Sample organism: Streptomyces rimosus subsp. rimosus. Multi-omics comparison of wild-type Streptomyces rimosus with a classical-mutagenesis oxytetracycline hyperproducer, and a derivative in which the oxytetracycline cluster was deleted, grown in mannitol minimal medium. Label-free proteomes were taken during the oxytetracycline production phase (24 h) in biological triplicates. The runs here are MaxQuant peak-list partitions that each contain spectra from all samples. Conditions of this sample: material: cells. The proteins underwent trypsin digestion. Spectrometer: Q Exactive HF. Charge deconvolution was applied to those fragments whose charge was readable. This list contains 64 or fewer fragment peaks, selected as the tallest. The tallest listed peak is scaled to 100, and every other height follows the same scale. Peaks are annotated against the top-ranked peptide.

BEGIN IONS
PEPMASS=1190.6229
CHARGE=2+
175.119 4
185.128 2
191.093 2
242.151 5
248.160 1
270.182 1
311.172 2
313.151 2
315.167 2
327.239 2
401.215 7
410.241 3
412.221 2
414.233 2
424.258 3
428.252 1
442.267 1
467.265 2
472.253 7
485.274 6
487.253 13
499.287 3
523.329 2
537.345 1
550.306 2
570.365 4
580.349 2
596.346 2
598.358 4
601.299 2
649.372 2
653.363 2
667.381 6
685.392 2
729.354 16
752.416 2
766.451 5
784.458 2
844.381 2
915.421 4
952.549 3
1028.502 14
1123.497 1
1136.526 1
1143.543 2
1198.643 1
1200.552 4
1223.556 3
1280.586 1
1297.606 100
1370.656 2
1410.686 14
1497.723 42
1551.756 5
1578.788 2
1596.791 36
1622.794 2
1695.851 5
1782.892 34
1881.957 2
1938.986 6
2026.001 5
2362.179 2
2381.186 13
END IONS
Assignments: 175.119 y1, 401.215 y3, 472.253 y4, 601.299 y5, 729.354 y6, 844.381 y7, 915.421 y8, 1028.502 y9, 1200.552 y11, 1297.606 y12, 1410.686 y13, 1497.723 y14, 1596.791 y15, 1695.851 y16, 1782.892 y17, 1881.957 y18, 1938.986 y19, 2026.001 y20, 185.128 b2, 242.151 b3, 442.267 b5, 499.287 b6, 598.358 b7, 685.392 b8, 784.458 b9, 1280.586 y12-NH3, 1578.788 y15-H2O, 424.258 b5-H2O, 580.349 b7-H2O, 667.381 b8-H2O, 766.451 b9-H2O, 952.549 b11-H2O, 570.365 a7, 315.167 int GLSG
Potential peptides:
1. AIGLSGVSVVSLPGDIADQEAPER: confident, 99%
Molecular formula: C102H170N28O37; Theoretical neutral mass: 2379.2282 Da; Precursor error: +1.3 ppm; Explained intensity: 80%; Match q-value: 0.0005; Precursor neutral mass: 2379.231 Da; Specificity: one end was not made by the enzyme; Stretches of unproven order: A1-I2, G14-D15, P22-E23